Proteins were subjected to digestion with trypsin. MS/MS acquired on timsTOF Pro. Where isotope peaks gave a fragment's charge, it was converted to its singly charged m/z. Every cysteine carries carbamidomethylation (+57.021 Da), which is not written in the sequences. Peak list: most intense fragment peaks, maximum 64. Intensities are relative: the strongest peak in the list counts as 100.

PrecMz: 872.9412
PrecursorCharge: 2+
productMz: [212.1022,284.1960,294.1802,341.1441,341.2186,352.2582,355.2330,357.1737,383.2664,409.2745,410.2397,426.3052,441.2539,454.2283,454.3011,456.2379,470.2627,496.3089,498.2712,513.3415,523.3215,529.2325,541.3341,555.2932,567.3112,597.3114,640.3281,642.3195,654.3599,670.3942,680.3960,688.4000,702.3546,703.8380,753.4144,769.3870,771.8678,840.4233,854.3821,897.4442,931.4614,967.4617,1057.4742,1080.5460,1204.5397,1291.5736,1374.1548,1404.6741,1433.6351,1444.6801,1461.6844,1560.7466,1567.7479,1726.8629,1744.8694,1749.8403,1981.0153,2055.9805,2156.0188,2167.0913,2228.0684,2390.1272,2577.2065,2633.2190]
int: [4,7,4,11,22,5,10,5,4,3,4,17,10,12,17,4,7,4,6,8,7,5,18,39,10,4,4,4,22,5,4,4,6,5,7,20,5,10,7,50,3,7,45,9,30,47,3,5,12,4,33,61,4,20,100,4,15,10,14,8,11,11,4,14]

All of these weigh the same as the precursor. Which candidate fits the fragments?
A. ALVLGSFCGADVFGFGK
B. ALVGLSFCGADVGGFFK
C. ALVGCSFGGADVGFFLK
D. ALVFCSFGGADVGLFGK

Option B, ALVGLSFCGADVGGFFK. Matched b and y ion counts: 15 for A, 18 for B, 5 for C and 3 for D.

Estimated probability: 99%
Marked peaks: 284.20 (b3); 294.18 (y2); 341.22 (b4); 383.27 (internal LVGL); 426.31 (a5); 441.25 (y3); 454.30 (b5); 498.27 (y4); 513.34 (a6); 523.32 (b6-H2O); 541.33 (b6); 555.29 (y5); 654.36 (y6); 670.39 (b7-H2O); 688.40 (b7); 769.39 (y7); 771.87 (y15-H2O++); 840.42 (y8); 897.44 (y9); 1057.47 (y10); 1204.54 (y11); 1291.57 (y12); 1461.68 (y14); 1560.75 (y15); 1744.87 (parent)